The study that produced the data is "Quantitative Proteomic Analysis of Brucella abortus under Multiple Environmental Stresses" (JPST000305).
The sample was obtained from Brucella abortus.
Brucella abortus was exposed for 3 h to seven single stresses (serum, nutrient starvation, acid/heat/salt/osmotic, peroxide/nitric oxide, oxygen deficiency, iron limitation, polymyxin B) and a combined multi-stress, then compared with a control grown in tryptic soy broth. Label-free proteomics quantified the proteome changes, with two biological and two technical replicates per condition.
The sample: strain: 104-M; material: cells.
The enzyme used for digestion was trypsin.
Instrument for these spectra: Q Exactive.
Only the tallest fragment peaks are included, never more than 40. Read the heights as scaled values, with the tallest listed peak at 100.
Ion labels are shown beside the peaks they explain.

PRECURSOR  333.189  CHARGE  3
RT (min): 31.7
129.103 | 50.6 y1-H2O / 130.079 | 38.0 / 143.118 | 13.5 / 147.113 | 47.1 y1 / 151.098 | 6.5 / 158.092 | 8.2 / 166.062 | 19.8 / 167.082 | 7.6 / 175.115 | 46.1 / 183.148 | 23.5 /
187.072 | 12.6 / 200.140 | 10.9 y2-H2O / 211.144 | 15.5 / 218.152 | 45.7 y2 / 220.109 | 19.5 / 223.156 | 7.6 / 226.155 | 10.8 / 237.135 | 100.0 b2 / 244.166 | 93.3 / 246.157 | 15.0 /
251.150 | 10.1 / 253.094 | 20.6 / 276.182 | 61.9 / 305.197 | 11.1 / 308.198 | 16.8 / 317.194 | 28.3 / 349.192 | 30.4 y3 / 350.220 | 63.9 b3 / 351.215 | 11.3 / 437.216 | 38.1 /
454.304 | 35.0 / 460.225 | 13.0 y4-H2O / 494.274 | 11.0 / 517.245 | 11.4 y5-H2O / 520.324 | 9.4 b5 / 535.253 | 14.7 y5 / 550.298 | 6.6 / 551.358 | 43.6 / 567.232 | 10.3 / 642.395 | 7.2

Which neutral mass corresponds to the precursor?
996.545 Da, the result of (m/z minus 1.00728) times 3.

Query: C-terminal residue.
K (lysine).

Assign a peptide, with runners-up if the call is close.
VHILGEMAK
Match confidence: 99%
Competing matches: none

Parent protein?
Polyribonucleotide nucleotidyltransferase (pnp, Q57A96), residues 533 to 541.

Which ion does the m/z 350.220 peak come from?
m/z 350.220: b3, the first 3 residues (VHI), charge 1+.

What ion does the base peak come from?
m/z 237.135 is assigned as b2, that is, the first 2 residues (VH), charge 1+.